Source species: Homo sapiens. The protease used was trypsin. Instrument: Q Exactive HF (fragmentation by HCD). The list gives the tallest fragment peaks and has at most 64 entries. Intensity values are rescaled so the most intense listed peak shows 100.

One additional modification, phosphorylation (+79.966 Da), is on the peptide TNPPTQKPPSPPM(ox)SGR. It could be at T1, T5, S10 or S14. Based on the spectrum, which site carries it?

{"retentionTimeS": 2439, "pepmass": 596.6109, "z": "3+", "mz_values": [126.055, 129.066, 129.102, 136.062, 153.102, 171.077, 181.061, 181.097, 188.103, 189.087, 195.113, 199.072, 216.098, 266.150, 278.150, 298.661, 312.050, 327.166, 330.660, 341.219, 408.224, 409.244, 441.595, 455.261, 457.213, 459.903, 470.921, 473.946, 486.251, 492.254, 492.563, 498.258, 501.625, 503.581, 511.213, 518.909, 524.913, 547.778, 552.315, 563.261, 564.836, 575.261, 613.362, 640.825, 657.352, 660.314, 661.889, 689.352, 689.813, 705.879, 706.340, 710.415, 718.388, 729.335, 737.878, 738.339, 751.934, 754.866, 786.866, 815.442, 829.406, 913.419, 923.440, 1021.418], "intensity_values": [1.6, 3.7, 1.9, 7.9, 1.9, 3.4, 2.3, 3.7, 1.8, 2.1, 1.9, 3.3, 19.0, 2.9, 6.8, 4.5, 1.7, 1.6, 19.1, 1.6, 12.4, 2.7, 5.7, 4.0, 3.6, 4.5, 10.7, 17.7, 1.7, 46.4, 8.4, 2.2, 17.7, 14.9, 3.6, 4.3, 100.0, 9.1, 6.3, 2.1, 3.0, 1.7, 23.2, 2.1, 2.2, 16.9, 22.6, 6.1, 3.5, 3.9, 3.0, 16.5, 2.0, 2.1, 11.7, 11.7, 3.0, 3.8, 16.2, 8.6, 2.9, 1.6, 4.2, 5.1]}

y6(2+) at 330.660, y5 at 563.261 and y6 at 660.314: consistent with S10, not with S14. Checked against y9(2+) at 511.213, y10(2+) at 575.261 and y9 at 1021.418: S10 fits, no fit for T5. Modification at S10 explains b2 at 216.098, y13(2+) at 738.339 and y14(2+) at 786.866; modification at T1 does not. So it is S10: TNPPTQKPPS(ph)PPM(ox)SGR.

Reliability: high
What each peak is: 524.91 y14(3+), 330.66 y6(2+), 216.10 b2, 660.31 y6, 786.87 y14(2+), 737.88 y14-H3PO4(2+), 738.34 y13(2+), 492.56 y13(3+), 552.32 int. PPTQK, 689.35 y13-H3PO4(2+), 1021.42 y9, 298.66 y6-CH4SO(2+), 923.44 y9-H3PO4, 455.26 int. PTQK, 754.87 y14-CH4SO(2+), 511.21 y9(2+), 689.81 y12(2+), 199.07 b2-NH3, 706.34 y13-CH4SO(2+), 640.83 y12-H3PO4(2+), 729.34 y7-H3PO4, 563.26 y5, 188.10 a2, 575.26 y10(2+), 327.17 int. PTQ